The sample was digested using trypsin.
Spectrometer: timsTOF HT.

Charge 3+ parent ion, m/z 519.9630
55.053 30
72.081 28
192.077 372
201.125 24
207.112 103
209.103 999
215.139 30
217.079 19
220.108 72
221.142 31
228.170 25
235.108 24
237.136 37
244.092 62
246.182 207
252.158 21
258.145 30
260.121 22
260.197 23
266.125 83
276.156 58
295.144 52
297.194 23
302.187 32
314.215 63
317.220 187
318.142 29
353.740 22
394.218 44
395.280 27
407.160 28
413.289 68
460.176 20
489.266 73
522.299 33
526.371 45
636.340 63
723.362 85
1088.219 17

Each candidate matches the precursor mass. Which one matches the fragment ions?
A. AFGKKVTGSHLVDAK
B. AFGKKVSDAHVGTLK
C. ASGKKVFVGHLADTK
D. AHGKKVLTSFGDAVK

Option D, AHGKKVLTSFGDAVK.

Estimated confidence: near certain, 99%
Peak labels: 72.081 [immonium V] | 207.112 [internal SF-CO] | 209.103 [b2] | 215.139 [internal LT] | 228.170 [y2-H2O] | 235.108 [internal SF] | 244.092 [internal GDA] | 246.182 [y2] | 266.125 [b3] | 302.187 [b6-H2O 2+] | 317.220 [y3] | 394.218 [b4] | 413.289 [internal GKKV] | 489.266 [y5] | 636.340 [y6] | 723.362 [y7]